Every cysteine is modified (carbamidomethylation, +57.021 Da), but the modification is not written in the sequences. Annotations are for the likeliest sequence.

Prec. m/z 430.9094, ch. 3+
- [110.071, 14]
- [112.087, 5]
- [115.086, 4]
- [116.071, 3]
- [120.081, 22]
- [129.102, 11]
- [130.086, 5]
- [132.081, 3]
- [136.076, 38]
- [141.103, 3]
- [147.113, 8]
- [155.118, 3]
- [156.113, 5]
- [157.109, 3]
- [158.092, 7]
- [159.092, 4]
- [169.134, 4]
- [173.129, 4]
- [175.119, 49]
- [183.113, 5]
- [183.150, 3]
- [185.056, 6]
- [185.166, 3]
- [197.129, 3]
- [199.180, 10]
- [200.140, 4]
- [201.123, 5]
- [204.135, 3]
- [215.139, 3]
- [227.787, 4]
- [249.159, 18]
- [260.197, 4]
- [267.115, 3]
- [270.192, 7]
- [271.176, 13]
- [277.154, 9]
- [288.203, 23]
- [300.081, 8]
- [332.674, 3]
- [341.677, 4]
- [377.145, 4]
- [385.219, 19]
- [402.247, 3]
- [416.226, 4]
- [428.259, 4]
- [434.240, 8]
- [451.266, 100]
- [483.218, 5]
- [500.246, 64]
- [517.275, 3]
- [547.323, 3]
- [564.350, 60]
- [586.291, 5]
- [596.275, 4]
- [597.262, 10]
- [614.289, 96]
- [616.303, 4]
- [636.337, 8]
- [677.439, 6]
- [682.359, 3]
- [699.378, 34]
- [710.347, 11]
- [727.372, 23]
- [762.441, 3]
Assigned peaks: 451.266 -> y3, 614.289 -> b5, 500.246 -> b4, 564.350 -> y4, 175.119 -> y1, 136.076 -> imm(Y), 699.378 -> a6, 288.203 -> y2, 727.372 -> b6, 385.219 -> b3, 249.159 -> int LY-28, 271.176 -> y2-17, 710.347 -> b6-17, 597.262 -> b5-17, 277.154 -> int LY, 434.240 -> y3-17, 270.192 -> b2, 158.092 -> y1-17, 677.439 -> y5, 586.291 -> a5, 112.087 -> imm(R-17), 483.218 -> b4-17, 596.275 -> b5-18, 547.323 -> y4-17, 157.109 -> y1-18
Sequences that fit:
1. RLDDNLLYLR: high
Mods: none; Molecular formula: C57H95N17O17; Monoisotopic mass: 1289.7092 Da; Bond coverage: 8 of 9; Taxon: Mus musculus; Neutral mass: 1289.706 Da; Residues the ladder does not order: R1-L2

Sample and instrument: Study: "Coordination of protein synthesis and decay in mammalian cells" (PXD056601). The specimen is from Mus musculus. Protease for the digest: trypsin. Run on Orbitrap Exploris 480, fragmented with HCD.